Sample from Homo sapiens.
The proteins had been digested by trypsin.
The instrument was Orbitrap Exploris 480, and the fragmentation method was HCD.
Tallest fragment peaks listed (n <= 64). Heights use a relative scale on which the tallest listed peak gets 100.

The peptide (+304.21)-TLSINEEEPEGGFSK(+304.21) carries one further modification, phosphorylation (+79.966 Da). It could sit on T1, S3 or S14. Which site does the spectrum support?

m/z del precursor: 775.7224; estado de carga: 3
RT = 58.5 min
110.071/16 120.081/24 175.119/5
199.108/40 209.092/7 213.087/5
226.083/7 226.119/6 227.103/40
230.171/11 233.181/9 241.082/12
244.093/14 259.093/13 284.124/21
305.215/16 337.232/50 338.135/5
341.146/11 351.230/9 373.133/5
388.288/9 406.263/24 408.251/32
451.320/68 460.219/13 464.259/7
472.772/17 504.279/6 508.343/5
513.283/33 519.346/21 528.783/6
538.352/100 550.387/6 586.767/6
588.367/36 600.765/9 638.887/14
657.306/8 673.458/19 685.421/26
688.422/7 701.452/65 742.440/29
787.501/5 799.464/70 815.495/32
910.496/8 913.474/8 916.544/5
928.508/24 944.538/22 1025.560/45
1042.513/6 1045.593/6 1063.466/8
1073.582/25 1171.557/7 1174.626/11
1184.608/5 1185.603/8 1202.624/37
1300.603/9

Modification site S3, peptide (+304.21)-TLS(+79.97)INEEEPEGGFSK(+304.21). S3 accounts for b1 at 406.263 and b2 at 519.346, which T1 cannot do. Localization to S3 is in line with y2 at 538.352, y5 at 799.464 and y7 at 1025.560; localization to S14 is not.

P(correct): 99%
Matched peaks: [(451.32, "y1"), (538.35, "y2"), (685.42, "y3"), (742.44, "y4"), (799.46, "y5"), (928.51, "y6"), (1025.56, "y7"), (513.28, "y7^2"), (406.26, "b1"), (519.35, "b2"), (913.47, "b5"), (1042.51, "b6"), (1171.56, "b7"), (1300.60, "b8"), (910.50, "y6-18"), (504.28, "y7-18^2"), (588.37, "b3-98"), (701.45, "b4-98"), (815.50, "b5-98"), (944.54, "b6-98"), (1073.58, "b7-98"), (1202.62, "b8-98"), (199.11, "EP-28 internal"), (209.09, "EP-18 internal"), (226.08, "NE-18 internal"), (227.10, "EP internal"), (241.08, "EE-18 internal"), (244.09, "NE internal"), (259.09, "EE internal"), (284.12, "PEG internal"), (341.15, "PEGG internal"), (373.13, "NEE internal"), (120.08, "immonium F"), (305.22, "intact tag")]